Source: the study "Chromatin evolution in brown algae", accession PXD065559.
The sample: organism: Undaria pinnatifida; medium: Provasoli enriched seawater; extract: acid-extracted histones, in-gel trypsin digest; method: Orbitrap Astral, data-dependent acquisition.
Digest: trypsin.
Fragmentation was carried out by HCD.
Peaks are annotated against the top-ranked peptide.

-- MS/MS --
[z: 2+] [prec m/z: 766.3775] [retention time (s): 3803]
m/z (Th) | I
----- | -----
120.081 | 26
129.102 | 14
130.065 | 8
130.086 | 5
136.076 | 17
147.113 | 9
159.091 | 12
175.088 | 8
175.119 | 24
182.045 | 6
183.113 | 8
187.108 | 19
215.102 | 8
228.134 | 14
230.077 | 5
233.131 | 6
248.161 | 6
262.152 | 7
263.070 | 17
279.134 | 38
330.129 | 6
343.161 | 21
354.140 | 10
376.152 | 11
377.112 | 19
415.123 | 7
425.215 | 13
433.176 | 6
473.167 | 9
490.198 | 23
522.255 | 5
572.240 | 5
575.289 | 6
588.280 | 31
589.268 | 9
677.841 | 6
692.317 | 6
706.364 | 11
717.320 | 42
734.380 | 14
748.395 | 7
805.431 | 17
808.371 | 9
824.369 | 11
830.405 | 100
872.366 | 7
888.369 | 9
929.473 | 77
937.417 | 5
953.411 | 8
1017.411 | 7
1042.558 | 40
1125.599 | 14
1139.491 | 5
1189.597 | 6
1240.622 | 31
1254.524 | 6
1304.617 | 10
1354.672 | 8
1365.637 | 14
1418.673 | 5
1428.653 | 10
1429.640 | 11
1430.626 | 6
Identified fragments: 136.076 is imm. Y | 175.119 is y1 | 228.134 is b2 | 230.077 is internal ND | 262.152 is y2 | 263.070 is internal DM(ox) | 343.161 is b3 | 376.152 is internal DM(ox)L | 377.112 is internal NDM(ox) | 425.215 is y3 | 473.167 is b4-NH3 | 490.198 is b4 | 588.280 is y4 | 717.320 is y5 | 734.380 is prec-CH4SO²⁺ | 830.405 is y6 | 929.473 is y7 | 1042.558 is y8 | 1125.599 is y9-CH4SO | 1189.597 is y9 | 1240.622 is y10-CH4SO | 1304.617 is y10 | 1354.672 is y11-CH4SO | 1418.673 is y11
Best match: INDM(ox)LVIEYYSR (confident, 99%)
Formula: C68H106N16O22S
Error: +1.1 ppm
Intensity explained: 59%
Bonds covered: 11 of 11
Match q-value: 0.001
Measured neutral mass: 1530.740 Da